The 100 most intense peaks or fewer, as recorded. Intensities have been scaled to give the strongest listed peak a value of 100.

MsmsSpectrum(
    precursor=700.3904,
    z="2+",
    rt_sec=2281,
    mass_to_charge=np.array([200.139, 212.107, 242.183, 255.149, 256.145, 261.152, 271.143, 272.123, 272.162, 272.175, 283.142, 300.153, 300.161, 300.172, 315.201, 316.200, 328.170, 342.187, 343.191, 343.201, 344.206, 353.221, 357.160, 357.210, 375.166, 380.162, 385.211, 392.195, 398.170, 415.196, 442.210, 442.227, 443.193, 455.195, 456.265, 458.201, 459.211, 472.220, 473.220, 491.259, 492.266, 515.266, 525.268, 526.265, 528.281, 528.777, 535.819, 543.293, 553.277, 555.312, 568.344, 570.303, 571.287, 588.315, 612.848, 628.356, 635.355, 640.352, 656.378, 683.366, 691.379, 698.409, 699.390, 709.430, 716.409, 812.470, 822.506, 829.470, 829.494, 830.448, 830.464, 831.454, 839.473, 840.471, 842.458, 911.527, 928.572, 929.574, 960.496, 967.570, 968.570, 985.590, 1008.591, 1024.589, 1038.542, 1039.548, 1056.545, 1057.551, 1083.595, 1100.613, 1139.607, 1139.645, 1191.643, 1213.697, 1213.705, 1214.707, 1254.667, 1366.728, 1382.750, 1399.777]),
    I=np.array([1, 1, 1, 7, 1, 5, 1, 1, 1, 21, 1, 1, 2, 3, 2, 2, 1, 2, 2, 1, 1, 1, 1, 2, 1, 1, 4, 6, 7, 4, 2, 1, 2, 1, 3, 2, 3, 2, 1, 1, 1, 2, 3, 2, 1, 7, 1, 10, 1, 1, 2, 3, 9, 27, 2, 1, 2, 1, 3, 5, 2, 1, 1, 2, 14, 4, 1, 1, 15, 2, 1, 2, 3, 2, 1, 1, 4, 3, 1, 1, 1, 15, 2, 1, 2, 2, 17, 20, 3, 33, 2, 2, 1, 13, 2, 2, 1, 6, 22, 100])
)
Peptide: WLDGVLKPVMNK (high, 99%)
Elemental formula: C65H106N16O16S | Calculated mass: 1398.7693 Da | Backbone bonds with an ion: 10 of 11 | Source protein: Peptidase, M14 family (CCNA_00313, A0A0H3C5L8) | Position in protein: 260-271 | Taxon: Caulobacter vibrioides | Residues whose order the peaks leave open: N11-K12
Assignments: 261.152 -> y_2, 272.123 -> internal DGV, 272.175 -> a_2, 300.172 -> b_2, 328.170 -> internal PVM, 375.166 -> y_3-NH3, 385.211 -> internal LDGV, 392.195 -> y_3, 415.196 -> b_3, 442.210 -> internal PVMN, 456.265 -> y_8-NH3++, 472.220 -> b_4, 473.220 -> b_4 isotope, 491.259 -> y_4, 543.293 -> a_5, 553.277 -> b_5-H2O, 571.287 -> b_5, 588.315 -> y_5, 691.379 -> precursor-H2O++, 716.409 -> y_6, 812.470 -> b_7, 829.494 -> y_7, 911.527 -> y_8-NH3, 928.572 -> y_8, 929.574 -> y_8 isotope, 985.590 -> y_9, 1008.591 -> b_9, 1083.595 -> y_10-NH3, 1100.613 -> y_10, 1139.645 -> b_10, 1213.697 -> y_11, 1214.707 -> y_11 isotope, 1399.777 -> precursor

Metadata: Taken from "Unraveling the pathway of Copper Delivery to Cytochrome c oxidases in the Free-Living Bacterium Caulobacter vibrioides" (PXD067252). Sample from Caulobacter vibrioides NA1000. Protein digestion was performed with trypsin. What were the spectra measured on? timsTOF Pro.